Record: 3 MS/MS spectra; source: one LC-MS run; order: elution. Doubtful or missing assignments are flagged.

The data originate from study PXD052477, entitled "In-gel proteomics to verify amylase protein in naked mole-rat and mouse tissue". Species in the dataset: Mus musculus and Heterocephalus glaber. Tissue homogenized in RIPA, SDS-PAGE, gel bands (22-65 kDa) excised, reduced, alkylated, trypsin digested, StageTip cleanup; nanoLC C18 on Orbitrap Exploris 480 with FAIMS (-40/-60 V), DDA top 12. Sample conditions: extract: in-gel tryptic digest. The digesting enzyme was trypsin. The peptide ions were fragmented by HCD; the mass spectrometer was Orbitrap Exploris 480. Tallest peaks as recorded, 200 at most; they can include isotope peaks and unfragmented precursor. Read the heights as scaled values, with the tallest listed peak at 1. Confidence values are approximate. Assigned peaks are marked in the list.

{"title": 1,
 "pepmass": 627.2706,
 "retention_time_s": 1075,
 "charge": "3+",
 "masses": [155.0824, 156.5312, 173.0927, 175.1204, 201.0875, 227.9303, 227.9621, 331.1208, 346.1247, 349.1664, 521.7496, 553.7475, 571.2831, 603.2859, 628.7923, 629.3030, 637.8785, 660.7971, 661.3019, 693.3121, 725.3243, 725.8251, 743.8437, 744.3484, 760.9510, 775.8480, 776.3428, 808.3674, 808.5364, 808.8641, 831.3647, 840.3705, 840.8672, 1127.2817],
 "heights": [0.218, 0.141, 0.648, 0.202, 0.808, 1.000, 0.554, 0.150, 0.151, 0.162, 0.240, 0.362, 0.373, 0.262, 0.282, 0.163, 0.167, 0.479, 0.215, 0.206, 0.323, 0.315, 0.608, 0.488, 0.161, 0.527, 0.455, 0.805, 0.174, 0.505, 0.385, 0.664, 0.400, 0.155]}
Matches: unassigned

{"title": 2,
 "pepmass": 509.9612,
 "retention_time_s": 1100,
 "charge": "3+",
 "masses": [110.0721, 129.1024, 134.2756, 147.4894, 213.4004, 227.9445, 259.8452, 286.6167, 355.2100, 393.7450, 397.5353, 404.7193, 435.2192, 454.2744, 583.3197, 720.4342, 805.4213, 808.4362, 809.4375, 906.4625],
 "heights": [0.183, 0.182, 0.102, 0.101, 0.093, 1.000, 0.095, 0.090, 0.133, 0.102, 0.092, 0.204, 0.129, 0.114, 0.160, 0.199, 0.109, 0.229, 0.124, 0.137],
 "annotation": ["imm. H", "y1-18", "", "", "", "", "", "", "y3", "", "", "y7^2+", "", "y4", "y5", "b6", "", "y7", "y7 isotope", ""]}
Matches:
- LHKVIEPQEVHAK (high, 90%)
PTMs: none; Monoisotopic mass: 1526.8569 Da; Share of listed intensity explained: 43%; Residues the ladder does not order: L1-E6, P7-Q8, H11-K13

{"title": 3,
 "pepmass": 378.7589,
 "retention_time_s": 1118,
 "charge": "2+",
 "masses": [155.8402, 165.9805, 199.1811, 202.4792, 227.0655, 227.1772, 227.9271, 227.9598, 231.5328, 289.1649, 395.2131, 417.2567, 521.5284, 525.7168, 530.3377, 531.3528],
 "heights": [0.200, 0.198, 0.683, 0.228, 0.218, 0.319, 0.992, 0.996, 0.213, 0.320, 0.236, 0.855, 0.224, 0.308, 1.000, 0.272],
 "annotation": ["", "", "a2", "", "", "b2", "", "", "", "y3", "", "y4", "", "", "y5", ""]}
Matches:
- LLIKGGR (low, 60%)